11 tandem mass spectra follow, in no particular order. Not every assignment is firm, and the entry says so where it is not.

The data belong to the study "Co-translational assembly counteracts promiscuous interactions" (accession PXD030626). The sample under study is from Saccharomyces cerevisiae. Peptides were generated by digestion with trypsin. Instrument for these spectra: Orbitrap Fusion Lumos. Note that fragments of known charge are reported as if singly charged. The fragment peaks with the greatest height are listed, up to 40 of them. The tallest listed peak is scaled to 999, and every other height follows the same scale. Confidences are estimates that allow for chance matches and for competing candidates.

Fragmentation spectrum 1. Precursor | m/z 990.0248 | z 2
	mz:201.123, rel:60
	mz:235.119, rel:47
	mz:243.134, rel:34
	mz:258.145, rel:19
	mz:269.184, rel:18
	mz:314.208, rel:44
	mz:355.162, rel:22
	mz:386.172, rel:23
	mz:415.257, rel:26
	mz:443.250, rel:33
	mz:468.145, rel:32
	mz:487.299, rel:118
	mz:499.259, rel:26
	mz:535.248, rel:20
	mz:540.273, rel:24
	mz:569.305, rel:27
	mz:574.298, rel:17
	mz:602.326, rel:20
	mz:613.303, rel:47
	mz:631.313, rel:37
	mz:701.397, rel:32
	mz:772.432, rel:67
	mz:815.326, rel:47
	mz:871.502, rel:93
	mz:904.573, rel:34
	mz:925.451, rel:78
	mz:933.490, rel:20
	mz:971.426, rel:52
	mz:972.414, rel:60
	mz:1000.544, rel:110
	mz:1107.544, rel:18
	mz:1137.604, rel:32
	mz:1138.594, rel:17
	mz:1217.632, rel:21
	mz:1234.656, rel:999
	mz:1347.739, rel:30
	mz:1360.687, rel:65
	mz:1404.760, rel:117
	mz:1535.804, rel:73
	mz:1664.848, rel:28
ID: SLLEMGIPHEVAVDALQR via the M+1 peak
Conf.: 99%
Protein match: UBA domain-containing protein RUP1 (RUP1, Q12242)
Identified fragments: 487.299: y4; 602.326: y5; 701.397: y6; 772.432: y7; 871.502: y8; 1000.544: y9; 1137.604: y10; 569.305: y10++; 1234.656: y11; 1347.739: y12; 1404.760: y13; 1535.804: y14; 1664.848: y15; 201.123: b2; 314.208: b3; 443.250: b4; 631.313: b6; 1107.544: b10; 1217.632: y11-NH3; 613.303: b6-H2O; 415.257: a4; 235.119: PH internal; 243.134: LE internal

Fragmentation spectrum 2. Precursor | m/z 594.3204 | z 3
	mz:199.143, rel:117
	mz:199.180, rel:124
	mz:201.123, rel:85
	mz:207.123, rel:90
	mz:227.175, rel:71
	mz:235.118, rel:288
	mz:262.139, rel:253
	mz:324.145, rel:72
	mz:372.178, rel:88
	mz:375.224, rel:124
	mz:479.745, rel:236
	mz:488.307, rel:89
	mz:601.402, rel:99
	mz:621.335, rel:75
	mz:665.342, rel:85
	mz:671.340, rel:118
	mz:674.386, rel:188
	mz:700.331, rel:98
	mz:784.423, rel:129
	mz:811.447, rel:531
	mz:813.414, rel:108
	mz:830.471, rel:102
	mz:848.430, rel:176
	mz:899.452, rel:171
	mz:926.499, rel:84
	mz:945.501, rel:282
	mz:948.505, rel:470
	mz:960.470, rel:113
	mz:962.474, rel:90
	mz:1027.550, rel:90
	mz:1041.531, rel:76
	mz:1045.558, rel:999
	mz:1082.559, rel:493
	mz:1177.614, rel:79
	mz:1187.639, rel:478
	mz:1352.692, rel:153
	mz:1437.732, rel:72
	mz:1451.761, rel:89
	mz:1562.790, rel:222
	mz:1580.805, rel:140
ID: VVEVGNVHDNDTVIIR via the M+2 peak
Conf.: 90%
Protein match: Protein STE5 (STE5, P32917)
Identified fragments: 601.402: y5; 830.471: y7; 945.501: y8; 1082.559: y9; 1352.692: y12; 1451.761: y13; 1580.805: y14; 199.143: b2; 1562.790: y14-H2O

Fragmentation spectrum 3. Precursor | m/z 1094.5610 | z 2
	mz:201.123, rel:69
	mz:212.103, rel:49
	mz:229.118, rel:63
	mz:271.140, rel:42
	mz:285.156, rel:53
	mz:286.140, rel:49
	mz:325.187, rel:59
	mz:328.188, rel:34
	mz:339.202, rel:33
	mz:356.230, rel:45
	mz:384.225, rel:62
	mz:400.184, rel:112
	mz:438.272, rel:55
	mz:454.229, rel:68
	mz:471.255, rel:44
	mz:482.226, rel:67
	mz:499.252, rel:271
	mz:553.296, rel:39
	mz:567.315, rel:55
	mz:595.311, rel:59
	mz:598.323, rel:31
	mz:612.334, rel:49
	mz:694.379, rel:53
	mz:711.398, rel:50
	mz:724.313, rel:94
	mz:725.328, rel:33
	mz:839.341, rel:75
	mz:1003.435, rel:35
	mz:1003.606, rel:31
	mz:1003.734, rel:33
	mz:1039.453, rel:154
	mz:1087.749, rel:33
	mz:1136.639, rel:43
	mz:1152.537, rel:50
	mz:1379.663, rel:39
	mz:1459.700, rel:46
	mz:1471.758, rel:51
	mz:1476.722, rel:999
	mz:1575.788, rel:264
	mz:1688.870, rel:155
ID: DLGNVIVPNILSLDMNSMNK via the M+1 peak
Conf.: 99%
Protein match: Mediator of RNA polymerase II transcription subunit 5 (NUT1, P53114)
Identified fragments: 724.313: y6; 839.341: y7; 1039.453: y9; 1152.537: y10; 1379.663: y12; 1476.722: y13; 1575.788: y14; 1688.870: y15; 229.118: b2; 286.140: b3; 400.184: b4; 499.252: b5; 612.334: b6; 711.398: b7; 1459.700: y13-NH3; 482.226: b5-NH3; 595.311: b6-NH3; 694.379: b7-NH3; 201.123: a2; 471.255: a5; 212.103: PN internal; 271.140: GNV internal; 285.156: LGN internal; 325.187: PNI internal; 384.225: LGNV internal; 438.272: PNIL internal

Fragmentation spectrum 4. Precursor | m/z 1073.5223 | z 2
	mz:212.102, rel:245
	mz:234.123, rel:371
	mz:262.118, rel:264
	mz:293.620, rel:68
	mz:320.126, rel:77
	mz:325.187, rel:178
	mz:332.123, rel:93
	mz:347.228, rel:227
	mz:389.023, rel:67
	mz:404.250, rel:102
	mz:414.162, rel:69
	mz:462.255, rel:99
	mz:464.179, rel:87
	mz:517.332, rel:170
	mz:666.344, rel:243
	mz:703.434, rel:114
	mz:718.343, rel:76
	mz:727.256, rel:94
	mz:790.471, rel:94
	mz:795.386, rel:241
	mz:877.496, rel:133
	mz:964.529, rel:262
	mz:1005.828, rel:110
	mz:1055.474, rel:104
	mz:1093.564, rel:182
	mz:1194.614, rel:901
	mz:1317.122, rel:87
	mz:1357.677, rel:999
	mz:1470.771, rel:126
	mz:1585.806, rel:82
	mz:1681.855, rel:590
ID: NFSDPNLYTESSSSVLGSLK via the M+1 peak
Conf.: 99%
Protein match: AP-1 accessory protein LAA1 (LAA1, P39526)
Identified fragments: 347.228: y3; 404.250: y4; 517.332: y5; 703.434: y7; 790.471: y8; 877.496: y9; 964.529: y10; 1093.564: y11; 1194.614: y12; 1357.677: y13; 1470.771: y14; 1681.855: y16; 262.118: b2; 464.179: b4; 332.123: b3-NH3; 234.123: a2; 212.102: PN internal; 325.187: PNL internal; 414.162: SDPN internal; 718.343: PNLYTE internal

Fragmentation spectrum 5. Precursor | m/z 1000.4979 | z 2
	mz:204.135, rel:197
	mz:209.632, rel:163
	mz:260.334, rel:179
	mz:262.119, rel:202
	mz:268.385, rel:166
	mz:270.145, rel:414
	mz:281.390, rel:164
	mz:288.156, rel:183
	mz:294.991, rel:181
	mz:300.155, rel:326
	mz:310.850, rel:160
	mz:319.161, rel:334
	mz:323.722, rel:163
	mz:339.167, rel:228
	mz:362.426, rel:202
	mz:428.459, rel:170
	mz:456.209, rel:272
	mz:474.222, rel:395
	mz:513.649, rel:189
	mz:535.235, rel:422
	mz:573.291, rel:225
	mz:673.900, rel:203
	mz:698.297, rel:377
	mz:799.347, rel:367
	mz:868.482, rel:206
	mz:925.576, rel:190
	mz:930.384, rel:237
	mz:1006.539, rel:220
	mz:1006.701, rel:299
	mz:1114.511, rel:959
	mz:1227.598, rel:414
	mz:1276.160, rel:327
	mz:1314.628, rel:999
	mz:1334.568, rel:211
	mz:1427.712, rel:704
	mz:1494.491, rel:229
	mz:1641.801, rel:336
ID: SSLADVLSILAMTYSEN[Deamidated]GK
Conf.: 99%
Protein match: 26S proteasome regulatory subunit RPN1 (RPN1, P38764)
Identified fragments: 204.135: y2; 319.161: y3; 535.235: y5; 698.297: y6; 799.347: y7; 930.384: y8; 1114.511: y10; 1227.598: y11; 1314.628: y12; 1427.712: y13; 1641.801: y15; 288.156: b3; 474.222: b5; 573.291: b6; 270.145: b3-H2O; 456.209: b5-H2O; 868.482: b9-H2O; 300.155: LAD internal

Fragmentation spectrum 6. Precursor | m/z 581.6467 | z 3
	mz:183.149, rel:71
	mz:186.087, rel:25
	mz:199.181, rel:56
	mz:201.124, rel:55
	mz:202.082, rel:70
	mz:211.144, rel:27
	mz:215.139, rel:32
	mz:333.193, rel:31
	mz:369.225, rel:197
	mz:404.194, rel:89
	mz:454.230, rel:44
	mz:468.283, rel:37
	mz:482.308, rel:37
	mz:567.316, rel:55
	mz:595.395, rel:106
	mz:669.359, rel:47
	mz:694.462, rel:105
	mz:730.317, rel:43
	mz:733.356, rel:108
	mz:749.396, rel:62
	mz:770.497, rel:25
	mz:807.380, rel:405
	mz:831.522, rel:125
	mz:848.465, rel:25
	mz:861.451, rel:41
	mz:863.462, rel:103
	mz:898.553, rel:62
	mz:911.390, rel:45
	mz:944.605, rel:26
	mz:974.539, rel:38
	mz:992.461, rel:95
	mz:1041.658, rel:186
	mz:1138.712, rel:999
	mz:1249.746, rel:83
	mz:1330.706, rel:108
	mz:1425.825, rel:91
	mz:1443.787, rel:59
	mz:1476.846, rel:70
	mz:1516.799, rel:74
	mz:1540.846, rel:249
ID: NSDGTEPPLHVLIPPR via the M+1 peak
Conf.: 99%
Protein match: Serine/threonine protein kinase KIN1 (KIN1, P13185)
Identified fragments: 369.225: y3; 482.308: y4; 595.395: y5; 694.462: y6; 831.522: y7; 944.605: y8; 1041.658: y9; 1138.712: y10; 1425.825: y13; 1540.846: y14; 202.082: b2; 1249.746: y11-H2O; 183.149: PL-CO internal; 211.144: PL internal

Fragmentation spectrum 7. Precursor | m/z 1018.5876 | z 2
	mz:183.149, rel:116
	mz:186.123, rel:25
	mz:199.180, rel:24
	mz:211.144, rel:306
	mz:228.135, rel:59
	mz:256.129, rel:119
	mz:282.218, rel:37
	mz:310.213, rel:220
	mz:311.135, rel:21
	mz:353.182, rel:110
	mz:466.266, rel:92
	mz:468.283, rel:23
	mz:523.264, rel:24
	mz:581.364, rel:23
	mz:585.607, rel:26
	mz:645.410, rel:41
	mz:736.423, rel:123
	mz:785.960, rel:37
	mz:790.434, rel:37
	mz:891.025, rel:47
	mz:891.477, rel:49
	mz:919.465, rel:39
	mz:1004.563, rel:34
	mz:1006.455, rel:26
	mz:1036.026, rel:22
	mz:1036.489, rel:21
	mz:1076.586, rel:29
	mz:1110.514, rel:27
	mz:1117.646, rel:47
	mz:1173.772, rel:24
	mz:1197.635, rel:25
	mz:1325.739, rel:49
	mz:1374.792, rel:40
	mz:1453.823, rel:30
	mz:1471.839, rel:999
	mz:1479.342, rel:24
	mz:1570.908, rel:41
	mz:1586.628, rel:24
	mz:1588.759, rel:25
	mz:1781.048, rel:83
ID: [Formyl]-AGVPLVPGSLLITSVEEAKK
Conf.: 35%
Identified fragments: 790.434: y7; 891.477: y8; 1004.563: y9; 1117.646: y10; 1374.792: y13; 1471.839: y14; 736.423: y14++; 1570.908: y15; 785.960: y15++; 1781.048: y17; 891.025: y17++; 256.129: b3; 353.182: b4; 466.266: b5; 1453.823: y14-H2O; 228.135: a3; 183.149: PL-CO internal; 211.144: PL internal; 310.213: VPL internal; 468.283: PGSLL internal; 581.364: PGSLLI internal

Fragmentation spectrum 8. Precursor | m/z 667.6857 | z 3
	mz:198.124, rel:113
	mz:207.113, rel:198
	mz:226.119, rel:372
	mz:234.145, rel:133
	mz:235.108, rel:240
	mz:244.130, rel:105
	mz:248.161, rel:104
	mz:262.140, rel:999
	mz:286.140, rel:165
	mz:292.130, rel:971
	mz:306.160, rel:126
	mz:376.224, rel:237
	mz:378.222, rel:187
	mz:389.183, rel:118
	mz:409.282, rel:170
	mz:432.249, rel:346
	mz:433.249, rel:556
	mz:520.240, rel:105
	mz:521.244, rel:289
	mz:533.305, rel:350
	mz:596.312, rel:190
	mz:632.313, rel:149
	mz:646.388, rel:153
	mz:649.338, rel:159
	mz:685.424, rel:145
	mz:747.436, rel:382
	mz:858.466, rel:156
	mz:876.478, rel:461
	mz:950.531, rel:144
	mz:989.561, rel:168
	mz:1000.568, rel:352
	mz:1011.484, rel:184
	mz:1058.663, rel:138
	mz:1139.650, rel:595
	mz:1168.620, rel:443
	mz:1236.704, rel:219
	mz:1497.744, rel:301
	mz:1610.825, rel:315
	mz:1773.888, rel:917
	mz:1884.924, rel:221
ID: KDPNNLSNQLETLTGSIR via the M+1 peak
Conf.: 90%
Protein match: Mediator of RNA polymerase II transcription subunit 9 (CSE2, P33308)
Identified fragments: 533.305: y5; 646.388: y6; 747.436: y7; 876.478: y8; 989.561: y9; 244.130: b2; 1011.484: b9; 858.466: y8-H2O; 226.119: b2-H2O

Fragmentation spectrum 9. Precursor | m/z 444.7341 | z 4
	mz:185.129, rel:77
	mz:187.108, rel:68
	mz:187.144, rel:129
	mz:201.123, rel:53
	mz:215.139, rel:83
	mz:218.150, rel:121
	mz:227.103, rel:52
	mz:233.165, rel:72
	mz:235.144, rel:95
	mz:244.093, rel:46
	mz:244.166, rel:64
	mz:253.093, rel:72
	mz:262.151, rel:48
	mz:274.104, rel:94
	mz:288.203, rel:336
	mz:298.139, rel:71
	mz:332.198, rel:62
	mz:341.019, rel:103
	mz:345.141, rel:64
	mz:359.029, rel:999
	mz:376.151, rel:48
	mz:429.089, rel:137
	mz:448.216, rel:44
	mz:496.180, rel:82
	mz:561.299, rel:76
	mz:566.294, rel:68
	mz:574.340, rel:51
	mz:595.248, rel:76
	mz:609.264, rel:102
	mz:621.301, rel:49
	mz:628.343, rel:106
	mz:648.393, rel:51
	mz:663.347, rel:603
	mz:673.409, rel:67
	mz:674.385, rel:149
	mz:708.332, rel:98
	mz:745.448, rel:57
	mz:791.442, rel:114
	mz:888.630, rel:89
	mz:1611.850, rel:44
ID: YVDHDQIIKPYDLR via the M+1 peak
Conf.: 90%
Protein match: Intermembrane lipid transfer protein VPS13 (VPS13, Q07878)
Identified fragments: 288.203: y2; 566.294: y4; 663.347: y5; 791.442: y6; 1611.850: y13; 235.144: a2; 376.151: PYD internal; 496.180: DHDQ internal

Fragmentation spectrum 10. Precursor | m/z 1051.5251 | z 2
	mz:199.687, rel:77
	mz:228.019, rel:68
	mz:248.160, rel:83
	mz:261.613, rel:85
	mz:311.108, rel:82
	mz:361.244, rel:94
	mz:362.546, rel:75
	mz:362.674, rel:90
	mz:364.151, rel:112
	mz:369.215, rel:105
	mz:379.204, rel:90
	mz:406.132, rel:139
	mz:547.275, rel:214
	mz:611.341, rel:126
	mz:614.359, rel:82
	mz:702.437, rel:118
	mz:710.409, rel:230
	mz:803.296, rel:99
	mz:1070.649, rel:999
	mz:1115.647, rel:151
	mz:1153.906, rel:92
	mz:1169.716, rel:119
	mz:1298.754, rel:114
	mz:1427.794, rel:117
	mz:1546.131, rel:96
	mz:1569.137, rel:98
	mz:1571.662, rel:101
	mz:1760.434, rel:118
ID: TDFYM[Oxidation]EEVPVTAIEVITK via the M+1 peak
Conf.: 90%
Protein match: Antiviral helicase SKI2 (SKI2, P35207)
Identified fragments: 248.160: y2; 361.244: y3; 702.437: y6; 1070.649: y10; 1169.716: y11; 1298.754: y12; 1427.794: y13; 364.151: b3; 803.296: b6; 311.108: YM[Oxidation] internal; 369.215: PVTA internal; 611.341: PVTAIE internal

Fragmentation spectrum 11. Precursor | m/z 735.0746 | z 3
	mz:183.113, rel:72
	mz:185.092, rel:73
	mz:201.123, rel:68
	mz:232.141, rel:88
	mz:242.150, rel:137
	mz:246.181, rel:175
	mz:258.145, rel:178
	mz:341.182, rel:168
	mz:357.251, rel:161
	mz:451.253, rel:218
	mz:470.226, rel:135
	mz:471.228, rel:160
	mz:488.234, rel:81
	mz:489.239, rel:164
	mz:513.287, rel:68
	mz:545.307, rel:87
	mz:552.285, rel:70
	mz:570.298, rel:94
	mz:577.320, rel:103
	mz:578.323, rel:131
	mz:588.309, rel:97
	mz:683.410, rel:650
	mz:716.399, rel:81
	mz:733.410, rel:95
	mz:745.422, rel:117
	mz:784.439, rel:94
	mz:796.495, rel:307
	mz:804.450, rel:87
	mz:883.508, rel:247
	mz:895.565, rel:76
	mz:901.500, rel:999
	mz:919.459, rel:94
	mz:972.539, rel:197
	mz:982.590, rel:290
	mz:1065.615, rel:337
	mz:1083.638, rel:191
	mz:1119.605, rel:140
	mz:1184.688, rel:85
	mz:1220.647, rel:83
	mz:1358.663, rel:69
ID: LQTAM[Oxidation]SLGTVTTSVLPQTPLK via the M+1 peak
Conf.: 90%
Protein match: Myosin-2 (MYO2, P19524)
Identified fragments: 357.251: y3; 683.410: y6; 796.495: y7; 895.565: y8; 982.590: y9; 1083.638: y10; 1184.688: y11; 242.150: b2; 919.459: b9; 258.145: SLG internal